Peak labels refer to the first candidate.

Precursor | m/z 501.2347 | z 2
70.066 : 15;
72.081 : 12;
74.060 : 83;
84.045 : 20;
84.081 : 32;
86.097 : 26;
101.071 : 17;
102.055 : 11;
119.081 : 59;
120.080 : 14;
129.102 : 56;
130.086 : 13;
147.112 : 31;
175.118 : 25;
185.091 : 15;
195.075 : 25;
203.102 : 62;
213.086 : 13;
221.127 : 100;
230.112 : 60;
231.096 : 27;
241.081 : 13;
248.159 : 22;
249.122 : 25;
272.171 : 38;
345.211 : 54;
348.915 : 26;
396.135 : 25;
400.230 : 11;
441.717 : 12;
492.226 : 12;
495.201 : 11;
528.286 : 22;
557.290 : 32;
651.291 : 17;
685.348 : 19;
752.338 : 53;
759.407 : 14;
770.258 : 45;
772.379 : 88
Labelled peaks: 70.07 (imm(P)), 74.06 (imm(T)), 84.05 (imm(Q-17)), 101.07 (imm(Q)), 175.12 (y1), 231.10 (a2), 241.08 (b2-18), 272.17 (y2), 400.23 (y3), 492.23 (prec-18^2), 528.29 (y4)
Proposed sequence: [Acetyl]-TDSQQQPR (85%); or TFTGSSGDTK with an M+1 precursor (10%)
Calculated monoisotopic mass: 1000.4574 Da
Precursor mass error: -2.5 ppm
Matched intensity: 23%
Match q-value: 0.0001
Precursor neutral mass: 1000.455 Da
Residues whose order the peaks leave open: T1-Q4

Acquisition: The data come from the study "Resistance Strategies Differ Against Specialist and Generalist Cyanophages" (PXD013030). Experimental condition: organism: Synechococcus; treatment: cyanophage infection. The protease here was trypsin. Fragmentation: HCD; instrument: Q Exactive.